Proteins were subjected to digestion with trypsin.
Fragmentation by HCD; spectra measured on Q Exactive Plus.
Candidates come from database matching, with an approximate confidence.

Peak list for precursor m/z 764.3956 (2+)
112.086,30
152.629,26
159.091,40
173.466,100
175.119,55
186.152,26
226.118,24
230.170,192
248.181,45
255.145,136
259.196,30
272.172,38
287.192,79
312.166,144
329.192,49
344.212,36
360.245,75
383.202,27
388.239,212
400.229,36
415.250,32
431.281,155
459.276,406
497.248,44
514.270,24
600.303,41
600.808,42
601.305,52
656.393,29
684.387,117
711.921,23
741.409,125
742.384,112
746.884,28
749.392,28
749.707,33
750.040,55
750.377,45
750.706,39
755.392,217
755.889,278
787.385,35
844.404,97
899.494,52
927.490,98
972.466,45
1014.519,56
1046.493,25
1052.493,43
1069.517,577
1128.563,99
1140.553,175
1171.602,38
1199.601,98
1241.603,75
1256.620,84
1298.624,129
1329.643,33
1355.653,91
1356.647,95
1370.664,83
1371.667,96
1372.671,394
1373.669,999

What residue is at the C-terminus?
That is arginine (R).

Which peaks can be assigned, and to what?
- 112.09: imm(R-NH3)
- 159.09: imm(W)
- 175.12: y1
- 226.12: internal PQ
- 230.17: cleaved tag
- 255.15: y2-NH3
- 259.20: a1
- 272.17: y2
- 287.19: b1
- 312.17: y3-NH3
- 329.19: y3
- 360.25: a2
- 383.20: y4-NH3
- 388.24: b2
- 400.23: y4
- 431.28: a3
- 459.28: b3
- 497.25: y5-NH3
- 514.27: y5
- 601.31: y6
- 656.39: a5
- 684.39: b5
- 741.41: b6
- 755.39: precursor-H2O++
- 755.89: precursor-NH3++
- 787.39: y7
- 844.40: y8
- 899.49: a7
- 927.49: b7
- 972.47: y9
- 1014.52: b8
- 1052.49: y10-NH3
- 1069.52: y10
- 1128.56: b9
- 1140.55: y11
- 1171.60: a10
- 1199.60: b10
- 1241.60: y12
- 1256.62: b11

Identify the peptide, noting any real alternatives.
(+229.16)-GTAPQGWSNAGPR
How sure: near certain, 99%

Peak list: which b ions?
b1, b2, b3, b5, b6, b7, b8, b9, b10 and b11.